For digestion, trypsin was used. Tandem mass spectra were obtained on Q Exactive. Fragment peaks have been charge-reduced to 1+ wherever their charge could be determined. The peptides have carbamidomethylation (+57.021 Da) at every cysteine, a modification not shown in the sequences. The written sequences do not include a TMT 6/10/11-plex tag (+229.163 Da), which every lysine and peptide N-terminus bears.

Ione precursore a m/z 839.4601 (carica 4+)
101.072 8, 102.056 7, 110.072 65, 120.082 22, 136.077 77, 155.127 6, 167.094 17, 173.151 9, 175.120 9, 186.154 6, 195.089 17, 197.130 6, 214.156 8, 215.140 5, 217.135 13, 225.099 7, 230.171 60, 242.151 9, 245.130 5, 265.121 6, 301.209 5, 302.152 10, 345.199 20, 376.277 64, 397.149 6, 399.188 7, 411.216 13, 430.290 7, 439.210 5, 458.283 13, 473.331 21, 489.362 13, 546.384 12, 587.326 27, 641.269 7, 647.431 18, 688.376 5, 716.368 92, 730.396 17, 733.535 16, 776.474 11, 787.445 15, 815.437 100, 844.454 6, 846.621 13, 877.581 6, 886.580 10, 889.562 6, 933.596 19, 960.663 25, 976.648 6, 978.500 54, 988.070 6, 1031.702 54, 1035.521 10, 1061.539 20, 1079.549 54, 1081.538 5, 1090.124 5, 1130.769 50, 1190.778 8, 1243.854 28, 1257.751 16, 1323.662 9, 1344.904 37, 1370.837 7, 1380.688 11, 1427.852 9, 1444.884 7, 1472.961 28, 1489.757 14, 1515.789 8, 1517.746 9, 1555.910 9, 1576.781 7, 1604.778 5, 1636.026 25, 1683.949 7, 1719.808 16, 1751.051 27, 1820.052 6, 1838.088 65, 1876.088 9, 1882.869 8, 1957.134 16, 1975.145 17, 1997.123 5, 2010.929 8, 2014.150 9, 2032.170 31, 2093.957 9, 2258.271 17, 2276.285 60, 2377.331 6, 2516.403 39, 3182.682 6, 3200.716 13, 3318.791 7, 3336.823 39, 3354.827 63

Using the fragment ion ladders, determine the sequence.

Precursor m/z = 839.4601, charge = 4+, neutral mass = 3353.811 Da.

The y ladder begins at 19.018 (water plus a proton) and is read from the C-terminus:
y1 376.277: +357.259 = K(+229.16)
y2 733.535: +357.258 = K(+229.16)
y3 846.621: +113.086 = L/I
y4 960.663: +114.042 = N
y5 1031.702: +71.039 = A
y6 1130.769: +99.067 = V
y7 1243.854: +113.085 = L/I
y8 1344.904: +101.050 = T
y9 1472.961: +128.057 = Q
y10 1636.026: +163.065 = Y
y11 1751.051: +115.025 = D
y12 1838.088: +87.037 = S
y13 1975.145: +137.057 = H
y14 2032.170: +57.025 = G
y16 2276.285: +244.115 = maybe F + P, or L/I + M; order not shown
y17 2377.331: +101.046 = T
Difference between MH+ and the last y ion: 977.49 = a gap (residues unknown)

b-ion series, N-terminus onward, starting at 1.007 (a proton):
b1 345.199: +344.192 = D with the terminal +229.16
b2 458.283: +113.084 = L/I
b3 587.326: +129.043 = E
b4 716.368: +129.042 = E
b5 815.437: +99.069 = V
b6 978.500: +163.063 = Y
b7 1079.549: +101.049 = T
b9 1323.662: +244.113 = maybe F + P, or L/I + M; order not shown
b10 1380.688: +57.026 = G
b11 1517.746: +137.058 = H
b12 1604.778: +87.032 = S
b13 1719.808: +115.030 = D
b14 1882.869: +163.061 = Y
b15 2010.929: +128.060 = Q

Partial sequence: DLEEVYT(244.113 Da)GHSDYQTLVANLKK. I and L are not distinguished.

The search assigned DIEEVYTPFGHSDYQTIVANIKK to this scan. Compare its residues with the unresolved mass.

PF weighs 244.121, for the gap of 244.113.
Its calculated mass is 3353.812 Da, and the precursor gives 3353.811.

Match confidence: 0.99
Peak assignments: 815.437 b5 | 716.368 b4 | 136.077 Imm-Y | 1838.088 y12 | 110.072 Imm-H | 376.277 y1 | 3354.827 precursor | 230.171 whole tag | 2276.285 y16 | 1079.549 b7 | 978.500 b6 | 1031.702 y5 | 1130.769 y6 | 1344.904 y8 | 2032.170 y14 | 1472.961 y9 | 1243.854 y7 | 587.326 b3 | 1751.051 y11 | 1636.026 y10 | 960.663 y4 | 120.082 Imm-F | 345.199 b1 | 1061.539 b7-18 | 2258.271 y16-18 | 1975.145 y13 | 167.094 int(GH-28) | 195.089 int(GH) | 733.535 y2 | 1719.808 b13 | 1957.134 y13-18 | 787.445 a5 | 1489.757 a11 | 458.283 b2 | 217.135 int(PF-28) | 846.621 y3 | 1380.688 b10 | 302.152 int(PFG) | 1517.746 b11 | 2093.957 b16-18 | 2014.150 y14-18 | 1323.662 b9 | 2010.929 b15 | 1882.869 b14 | 101.072 Imm-Q | 1576.781 a12 | 225.099 int(HS) | 641.269 int(PFGHSD) | 102.056 Imm-E | 430.290 a2 | 397.149 int(GHSD) | 265.121 int(YT) | 197.130 int(TI-18) | 988.070 y13^2 | 2377.331 y17 | 688.376 a4 | 245.130 int(PF) | 1604.778 b12 | 1090.124 y15^2 | 215.140 int(TI) | 439.210 int(PFGH)